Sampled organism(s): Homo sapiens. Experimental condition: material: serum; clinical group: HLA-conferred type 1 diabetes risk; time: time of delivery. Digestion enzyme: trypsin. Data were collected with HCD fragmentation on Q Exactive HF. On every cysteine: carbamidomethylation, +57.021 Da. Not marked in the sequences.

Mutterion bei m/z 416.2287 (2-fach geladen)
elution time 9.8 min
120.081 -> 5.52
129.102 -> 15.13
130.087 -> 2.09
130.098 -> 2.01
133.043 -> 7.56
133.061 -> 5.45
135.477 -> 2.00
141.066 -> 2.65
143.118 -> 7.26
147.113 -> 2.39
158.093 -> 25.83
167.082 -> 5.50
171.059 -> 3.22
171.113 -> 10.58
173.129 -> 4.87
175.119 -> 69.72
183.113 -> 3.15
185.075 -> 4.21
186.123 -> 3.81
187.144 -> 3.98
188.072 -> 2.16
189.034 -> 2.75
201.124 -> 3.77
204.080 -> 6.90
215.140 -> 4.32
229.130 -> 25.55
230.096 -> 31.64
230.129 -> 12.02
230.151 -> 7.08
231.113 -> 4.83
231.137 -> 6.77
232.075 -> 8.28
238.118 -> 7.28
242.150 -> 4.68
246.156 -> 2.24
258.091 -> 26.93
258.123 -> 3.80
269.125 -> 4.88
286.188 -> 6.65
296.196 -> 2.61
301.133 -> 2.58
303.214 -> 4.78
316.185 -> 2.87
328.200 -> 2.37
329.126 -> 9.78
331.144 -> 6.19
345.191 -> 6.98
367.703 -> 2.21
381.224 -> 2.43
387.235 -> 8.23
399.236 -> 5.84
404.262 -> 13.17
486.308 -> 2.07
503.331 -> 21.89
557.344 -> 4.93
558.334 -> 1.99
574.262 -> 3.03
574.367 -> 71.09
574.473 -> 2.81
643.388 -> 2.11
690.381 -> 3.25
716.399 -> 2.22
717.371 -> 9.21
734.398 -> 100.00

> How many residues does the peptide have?
7 residues in total.

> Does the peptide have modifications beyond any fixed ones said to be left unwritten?
The answer is no.

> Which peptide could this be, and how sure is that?
PCAVTKR 0.99

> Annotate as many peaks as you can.
133.04	immonium C(cam)
143.12	int. AV-CO
158.09	y1-NH3
171.11	int. AV
173.13	int. VT-CO
175.12	y1
183.11	int. VT-H2O
201.12	int. VT
204.08	int. CA-CO
230.10	a2
230.15	int. TK
232.08	int. CA
258.09	b2
286.19	y2-NH3
301.13	a3
303.21	y2
329.13	b3
331.14	int. CAV
367.70	y6^2
387.24	y3-NH3
404.26	y3
486.31	y4-NH3
503.33	y4
557.34	y5-NH3
574.37	y5
717.37	y6-NH3
734.40	y6

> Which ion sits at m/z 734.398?
The peak at m/z 734.398 is y6: the last 6 residues (CAVTKR), charge 1+.

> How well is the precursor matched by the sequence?
The calculated m/z is 416.2289, so the error is -0.5 ppm.

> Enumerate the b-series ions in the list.
b2 and b3.